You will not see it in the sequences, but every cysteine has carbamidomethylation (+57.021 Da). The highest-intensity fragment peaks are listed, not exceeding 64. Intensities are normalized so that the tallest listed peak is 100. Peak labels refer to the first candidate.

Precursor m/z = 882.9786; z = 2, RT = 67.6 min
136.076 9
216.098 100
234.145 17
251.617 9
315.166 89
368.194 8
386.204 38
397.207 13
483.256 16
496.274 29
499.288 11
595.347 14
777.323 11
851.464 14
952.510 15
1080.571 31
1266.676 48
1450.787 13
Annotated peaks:
imm Y: 136.08
b2: 216.10
y2: 234.15
b3: 315.17
b4-H2O: 368.19
b4: 386.20
y3: 397.21
y4: 496.27
b5: 499.29
y5: 595.35
y8: 851.46
y9: 952.51
y10: 1080.57
y12: 1266.68
y14: 1450.79
ID: TNVAISVQTGAQVVYSK (firm)
Modifications: none | Formula: C77H129N21O26 | Calculated mass: 1763.9418 Da | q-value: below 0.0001 | Neutral mass: 1763.943 Da

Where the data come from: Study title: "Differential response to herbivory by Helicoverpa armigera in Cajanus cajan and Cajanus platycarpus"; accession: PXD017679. Sample: Cajanus cajan. The sample: material: leaf. Cleaved with trypsin. Instrument = Q Exactive HF.